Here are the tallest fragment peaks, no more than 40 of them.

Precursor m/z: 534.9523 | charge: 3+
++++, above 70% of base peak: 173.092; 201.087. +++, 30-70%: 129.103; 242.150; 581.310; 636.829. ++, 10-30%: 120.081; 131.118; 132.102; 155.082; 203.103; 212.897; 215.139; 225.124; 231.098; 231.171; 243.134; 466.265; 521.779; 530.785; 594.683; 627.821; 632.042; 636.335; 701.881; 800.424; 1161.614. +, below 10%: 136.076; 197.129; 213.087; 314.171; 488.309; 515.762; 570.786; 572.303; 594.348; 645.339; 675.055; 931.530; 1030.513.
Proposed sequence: AELQTEGSNGKKEVL
Conf.: confident
Matched intensity: 70%
Bond coverage: 8 of 14
Source protein: Alanyl-tRNA editing protein Aarsd1 (AARSD1, Q9BTE6)
Residues: 24-38
Species: Homo sapiens
Neutral mass: 1601.835 Da
Residues the ladder does not order: A1-E2, G7-K11, K12-E13
Explained peaks:
m/z 201.087: b2
m/z 173.092: a2
m/z 581.310: y11++
m/z 636.829: y12-NH3++
m/z 242.150: internal LQ
m/z 701.881: y13++
m/z 466.265: y9++
m/z 636.335: y12-H2O++
m/z 521.779: y10-H2O++
m/z 215.139: internal EL-CO
m/z 132.102: y1
m/z 203.103: internal TE-CO
m/z 225.124: internal EL-H2O
m/z 1161.614: y11
m/z 530.785: y10++
m/z 231.098: internal TE
m/z 231.171: y2
m/z 243.134: internal EL
m/z 931.530: y9
m/z 645.339: y12++
m/z 314.171: b3
m/z 572.303: y11-H2O++
m/z 488.309: y4
m/z 213.087: internal TE-H2O

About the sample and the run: Organism of origin: Homo sapiens. Sample details: strain: HAP1; material: cultured cells; extract: HLA class I immunopeptides (W6/32 immunoprecipitation). No protease step here; the peptides were measured undigested. Acquired on Q Exactive HF with HCD.